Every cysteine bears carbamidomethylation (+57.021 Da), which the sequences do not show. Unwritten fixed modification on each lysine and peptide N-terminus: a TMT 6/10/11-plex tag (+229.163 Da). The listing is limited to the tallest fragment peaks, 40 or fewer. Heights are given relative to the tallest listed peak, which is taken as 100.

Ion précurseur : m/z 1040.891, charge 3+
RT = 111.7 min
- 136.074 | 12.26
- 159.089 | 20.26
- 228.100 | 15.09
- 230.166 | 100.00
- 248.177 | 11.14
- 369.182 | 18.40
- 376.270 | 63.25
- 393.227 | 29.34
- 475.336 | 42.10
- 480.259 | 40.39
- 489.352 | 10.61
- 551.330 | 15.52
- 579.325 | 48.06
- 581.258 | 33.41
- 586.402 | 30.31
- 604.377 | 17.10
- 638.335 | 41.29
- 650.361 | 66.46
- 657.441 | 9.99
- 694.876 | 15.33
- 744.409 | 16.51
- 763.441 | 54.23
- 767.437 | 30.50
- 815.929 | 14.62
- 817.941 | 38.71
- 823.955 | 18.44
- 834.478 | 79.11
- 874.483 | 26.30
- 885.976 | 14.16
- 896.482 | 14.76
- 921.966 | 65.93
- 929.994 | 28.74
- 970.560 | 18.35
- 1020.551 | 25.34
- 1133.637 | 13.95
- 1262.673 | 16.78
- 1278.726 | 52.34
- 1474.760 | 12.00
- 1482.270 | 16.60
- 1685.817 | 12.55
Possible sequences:
- YSVALAWLEPDRPN[+0.9840]GVILEYEVK, 99%
Mods: deamidation on N14
Elemental formula: C140[13C]8H228N30[15N]2O41
Theoretical neutral mass: 3119.6949 Da
Intensity explained: 77%
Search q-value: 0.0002
Observed mass: 3119.651 Da
Residues whose order the peaks leave open: P10-D11, P13-N14, G15-L18
Peaks accounted for: Imm-Y at 136.07, Imm-W at 159.09, tag ion at 230.17, internal PDR at 369.18, y1 at 376.27, b1 at 393.23, y2 at 475.34, b2 at 480.26, a3 at 551.33, b3 at 579.33, internal PDRPN[+0.9840] at 581.26, y3 at 604.38, b4 at 650.36, b5 at 763.44, y4 at 767.44, b12++ at 815.93, y12++ at 823.96, b6 at 834.48, y5 at 896.48, b14++ at 921.97, y14++ at 929.99, b7 at 1020.55, b8 at 1133.64, b9 at 1262.67, y9 at 1278.73, b11 at 1474.76

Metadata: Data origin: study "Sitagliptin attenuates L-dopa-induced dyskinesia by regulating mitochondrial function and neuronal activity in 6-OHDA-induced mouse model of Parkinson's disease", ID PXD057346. Biological source: Mus musculus. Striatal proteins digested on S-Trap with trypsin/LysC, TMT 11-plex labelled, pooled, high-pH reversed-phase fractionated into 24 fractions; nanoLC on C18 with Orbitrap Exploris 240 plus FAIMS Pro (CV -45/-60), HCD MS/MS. Recorded for this sample: run type: fraction series; material: striatum; mixed conditions: vehicle + L-dopa and sitagliptin + L-dopa; fraction: fraction 07. Cleavage enzyme: trypsin. MS/MS on Orbitrap Exploris 240, fragmentation by HCD.